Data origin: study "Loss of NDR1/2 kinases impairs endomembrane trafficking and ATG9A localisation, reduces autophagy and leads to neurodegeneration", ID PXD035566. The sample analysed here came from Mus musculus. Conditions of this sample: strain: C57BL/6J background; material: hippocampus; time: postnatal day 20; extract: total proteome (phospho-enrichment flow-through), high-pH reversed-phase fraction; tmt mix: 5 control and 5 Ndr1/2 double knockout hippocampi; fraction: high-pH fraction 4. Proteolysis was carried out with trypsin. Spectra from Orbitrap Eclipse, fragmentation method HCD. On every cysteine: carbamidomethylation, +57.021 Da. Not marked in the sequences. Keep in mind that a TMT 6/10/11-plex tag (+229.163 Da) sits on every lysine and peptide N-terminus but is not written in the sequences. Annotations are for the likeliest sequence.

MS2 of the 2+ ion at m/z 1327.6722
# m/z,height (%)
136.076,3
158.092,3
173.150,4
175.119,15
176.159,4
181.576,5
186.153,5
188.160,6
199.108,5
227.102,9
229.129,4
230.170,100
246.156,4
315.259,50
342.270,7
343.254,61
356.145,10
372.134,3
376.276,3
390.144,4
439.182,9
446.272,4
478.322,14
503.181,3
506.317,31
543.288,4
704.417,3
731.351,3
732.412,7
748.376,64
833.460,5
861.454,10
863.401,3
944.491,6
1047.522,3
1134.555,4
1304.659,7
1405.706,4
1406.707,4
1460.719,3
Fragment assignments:
y1 175.119
y2 246.156
y4 446.272
y7 748.376
y8 863.401
y10 1047.522
y11 1134.555
y13 1304.659
y14 1405.706
b1 343.254
b2 506.317
b4 732.412
b5 861.454
y1-NH3 158.092
y2-NH3 229.129
y5-NH3 543.288
y7-NH3 731.351
b6-CH4SO 944.491
a1 315.259
a2 478.322
a4 704.417
a5 833.460
int. PE-CO 199.108
int. PE 227.102
int. PEE 356.145
int. GMNS 390.144
int. PEEM[+15.9949] 503.181
imm. Y 136.076
intact tag 230.170
y14 isotope 1406.707
Match: IYPEEM[+15.9949]IQTGISAIDGMNSIAR (high)
Mods: oxidation on M6
Formula: C111[13C]4H189N28[15N]O38S2
Theoretical neutral mass: 2653.3294 Da
Explained intensity: 90%
Protein: V-type proton ATPase subunit B, brain isoform (Atp6v1b2, P62814)
Position in protein: 164-185
Measured neutral mass: 2653.330 Da
Order not shown by the fragments: P3-E4, M6-Q8, G10-I11, A13-I14, G16-N18, S19-I20